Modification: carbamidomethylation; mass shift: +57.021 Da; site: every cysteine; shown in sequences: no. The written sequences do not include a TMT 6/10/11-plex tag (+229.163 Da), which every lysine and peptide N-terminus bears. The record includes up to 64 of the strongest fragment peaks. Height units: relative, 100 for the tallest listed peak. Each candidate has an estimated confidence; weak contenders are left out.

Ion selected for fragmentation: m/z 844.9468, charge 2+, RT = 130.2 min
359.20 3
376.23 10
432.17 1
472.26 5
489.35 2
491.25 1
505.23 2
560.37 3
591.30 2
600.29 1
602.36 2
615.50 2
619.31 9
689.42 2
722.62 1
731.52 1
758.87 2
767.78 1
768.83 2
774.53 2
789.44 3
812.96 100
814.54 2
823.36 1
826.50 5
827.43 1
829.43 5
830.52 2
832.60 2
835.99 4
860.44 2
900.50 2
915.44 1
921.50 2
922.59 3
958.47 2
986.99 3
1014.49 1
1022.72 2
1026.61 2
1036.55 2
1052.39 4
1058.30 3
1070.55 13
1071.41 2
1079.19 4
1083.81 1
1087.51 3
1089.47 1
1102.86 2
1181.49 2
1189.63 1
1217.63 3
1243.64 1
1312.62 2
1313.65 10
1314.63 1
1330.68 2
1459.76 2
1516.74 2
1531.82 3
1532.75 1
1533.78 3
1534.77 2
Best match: M[Oxidation]MEMFGLVEK
Conf.: more likely than not
Not ruled out: MM[Oxidation]EMFGLVEK [less likely]
The fragments leave the site open.
Marked peaks under the best match:
359.20 3 y(1)-NH3
376.23 10 y(1)
432.17 1 unassigned
472.26 5 unassigned
489.35 2 unassigned
491.25 1 unassigned
505.23 2 unassigned
560.37 3 unassigned
591.30 2 unassigned
600.29 1 unassigned
602.36 2 unassigned
615.50 2 unassigned
619.31 9 b(3)-H2O
689.42 2 unassigned
722.62 1 unassigned
731.52 1 unassigned
758.87 2 unassigned
767.78 1 unassigned
768.83 2 unassigned
774.53 2 y(5)
789.44 3 unassigned
812.96 100 unassigned
814.54 2 unassigned
823.36 1 unassigned
826.50 5 unassigned
827.43 1 unassigned
829.43 5 unassigned
830.52 2 unassigned
832.60 2 unassigned
835.99 4 precursor-H2O++
860.44 2 unassigned
900.50 2 unassigned
915.44 1 unassigned
921.50 2 unassigned
922.59 3 unassigned
958.47 2 unassigned
986.99 3 unassigned
1014.49 1 unassigned
1022.72 2 unassigned
1026.61 2 unassigned
1036.55 2 unassigned
1052.39 4 y(7)
1058.30 3 unassigned
1070.55 13 unassigned
1071.41 2 unassigned
1079.19 4 unassigned
1083.81 1 unassigned
1087.51 3 unassigned
1089.47 1 unassigned
1102.86 2 unassigned
1181.49 2 unassigned
1189.63 1 unassigned
1217.63 3 unassigned
1243.64 1 unassigned
1312.62 2 unassigned
1313.65 10 b(9)
1314.63 1 b(9) M+1
1330.68 2 unassigned
1459.76 2 unassigned
1516.74 2 unassigned
1531.82 3 unassigned
1532.75 1 unassigned
1533.78 3 unassigned
1534.77 2 unassigned

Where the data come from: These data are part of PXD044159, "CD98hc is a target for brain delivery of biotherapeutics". Sample origin: Homo sapiens. The peptides result from digestion with trypsin. Peptides were fragmented with CID and the spectra were recorded on Orbitrap Fusion. Expect fragment mass errors of up to 0.5 m/z.